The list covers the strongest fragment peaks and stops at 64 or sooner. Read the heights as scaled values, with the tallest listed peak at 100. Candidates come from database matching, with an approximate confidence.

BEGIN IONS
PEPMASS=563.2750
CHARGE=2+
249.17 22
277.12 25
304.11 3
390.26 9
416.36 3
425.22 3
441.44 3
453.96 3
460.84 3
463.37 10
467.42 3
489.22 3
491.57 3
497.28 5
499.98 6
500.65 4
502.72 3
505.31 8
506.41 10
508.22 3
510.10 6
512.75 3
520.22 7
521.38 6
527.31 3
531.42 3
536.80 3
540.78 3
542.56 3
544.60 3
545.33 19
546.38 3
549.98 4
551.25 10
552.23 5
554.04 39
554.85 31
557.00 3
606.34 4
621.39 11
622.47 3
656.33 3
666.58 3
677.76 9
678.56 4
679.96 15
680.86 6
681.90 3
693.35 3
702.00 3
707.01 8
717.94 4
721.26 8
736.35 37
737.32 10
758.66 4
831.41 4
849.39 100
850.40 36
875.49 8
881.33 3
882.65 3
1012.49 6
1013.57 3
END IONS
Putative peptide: IYLDTSEER - 99%
PTMs: none
Calculated monoisotopic mass: 1124.5350 Da
Precursor error: +0.4 ppm
Matched intensity: 57%
Bond coverage: 7 of 8
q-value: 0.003
Organism: Ceratopteris richardii
Cleavage: one end was not made by the enzyme
Residues whose order the peaks leave open: E8-R9
Fragment matches: 849.39: y7+; 554.04: parent-H2O++; 736.35: y6+; 850.40: y7+ isotope; 277.12: b2+; 249.17: a2+; 621.39: y5+; 737.32: y6+ isotope; 390.26: b3+; 505.31: b4+; 520.22: y4+; 1012.49: y8+; 606.34: b5+; 831.41: y7-H2O+; 304.11: y2+; 693.35: b6+; 622.47: y5+ isotope; 1013.57: y8+ isotope; 425.22: y7++

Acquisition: The origin of the sample is Ceratopteris richardii. Recorded for this sample: run type: fraction series; material: frond extract; extract: native extract, size exclusion chromatography. Enzyme: trypsin. Note that the instrument was Orbitrap Fusion. Fragment tolerance: 0.5 m/z.